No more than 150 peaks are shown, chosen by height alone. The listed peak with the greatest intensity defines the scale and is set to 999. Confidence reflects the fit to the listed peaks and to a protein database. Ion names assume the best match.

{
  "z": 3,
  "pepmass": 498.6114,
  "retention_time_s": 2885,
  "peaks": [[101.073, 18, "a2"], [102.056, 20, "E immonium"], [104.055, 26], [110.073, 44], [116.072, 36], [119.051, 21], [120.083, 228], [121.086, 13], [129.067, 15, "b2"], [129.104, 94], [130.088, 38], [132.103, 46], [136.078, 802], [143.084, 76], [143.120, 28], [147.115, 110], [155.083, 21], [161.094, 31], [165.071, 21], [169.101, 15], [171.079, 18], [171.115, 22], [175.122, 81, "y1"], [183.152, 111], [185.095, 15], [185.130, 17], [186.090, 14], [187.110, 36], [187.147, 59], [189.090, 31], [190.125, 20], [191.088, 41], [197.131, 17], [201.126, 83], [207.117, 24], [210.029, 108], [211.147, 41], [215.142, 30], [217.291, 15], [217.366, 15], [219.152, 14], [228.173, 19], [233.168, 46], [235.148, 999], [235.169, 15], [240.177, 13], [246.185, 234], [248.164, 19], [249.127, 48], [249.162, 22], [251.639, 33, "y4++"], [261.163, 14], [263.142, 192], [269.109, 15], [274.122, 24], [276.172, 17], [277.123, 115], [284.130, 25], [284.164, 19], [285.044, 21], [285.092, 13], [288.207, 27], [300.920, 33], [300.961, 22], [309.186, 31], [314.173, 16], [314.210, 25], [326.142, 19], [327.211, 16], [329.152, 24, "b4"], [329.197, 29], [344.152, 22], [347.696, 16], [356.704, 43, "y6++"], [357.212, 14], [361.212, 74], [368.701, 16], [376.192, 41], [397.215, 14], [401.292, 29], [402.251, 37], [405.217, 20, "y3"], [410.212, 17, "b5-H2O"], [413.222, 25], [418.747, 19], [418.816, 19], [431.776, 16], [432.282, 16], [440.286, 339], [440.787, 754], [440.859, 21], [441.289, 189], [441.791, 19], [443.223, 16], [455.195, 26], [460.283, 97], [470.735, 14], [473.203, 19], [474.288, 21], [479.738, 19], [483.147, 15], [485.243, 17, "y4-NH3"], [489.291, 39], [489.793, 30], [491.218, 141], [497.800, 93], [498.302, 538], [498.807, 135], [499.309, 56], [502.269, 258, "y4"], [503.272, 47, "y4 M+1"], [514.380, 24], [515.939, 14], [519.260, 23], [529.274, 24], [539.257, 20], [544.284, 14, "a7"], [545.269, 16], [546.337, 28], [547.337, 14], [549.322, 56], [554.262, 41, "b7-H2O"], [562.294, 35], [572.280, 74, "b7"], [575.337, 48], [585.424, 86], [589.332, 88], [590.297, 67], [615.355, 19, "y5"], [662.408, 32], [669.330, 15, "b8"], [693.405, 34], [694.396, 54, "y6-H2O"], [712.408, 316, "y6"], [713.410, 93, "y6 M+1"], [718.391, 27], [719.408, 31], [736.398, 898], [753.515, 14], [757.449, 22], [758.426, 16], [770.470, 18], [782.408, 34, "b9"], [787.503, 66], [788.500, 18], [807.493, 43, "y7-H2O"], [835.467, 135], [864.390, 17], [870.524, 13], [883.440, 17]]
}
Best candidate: AGAEVSGPIPLPTER
Estimated probability: 90%
Molecular formula: C65H108N18O22 | Calculated monoisotopic mass: 1492.7886 Da | Intensity explained: 12% | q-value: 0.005 | Protein: Small ribosomal subunit protein uS10 (rpsJ, A0A1D2KGY6) | Protein's organism: Brochothrix thermosphacta | Neutral mass: 1492.812 Da

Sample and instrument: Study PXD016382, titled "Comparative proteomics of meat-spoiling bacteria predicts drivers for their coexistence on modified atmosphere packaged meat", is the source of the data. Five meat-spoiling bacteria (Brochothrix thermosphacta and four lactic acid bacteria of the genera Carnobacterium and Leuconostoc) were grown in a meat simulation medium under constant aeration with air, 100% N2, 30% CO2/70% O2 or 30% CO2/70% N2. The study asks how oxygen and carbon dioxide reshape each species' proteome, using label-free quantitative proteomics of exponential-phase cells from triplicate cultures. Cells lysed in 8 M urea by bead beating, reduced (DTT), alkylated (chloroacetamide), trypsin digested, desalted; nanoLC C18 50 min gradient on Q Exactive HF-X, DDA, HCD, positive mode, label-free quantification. Sample details: material: bacterial cells; medium: meat simulation medium; time: exponential growth phase. Proteolysis: trypsin. These are HCD spectra acquired on Q Exactive HF-X.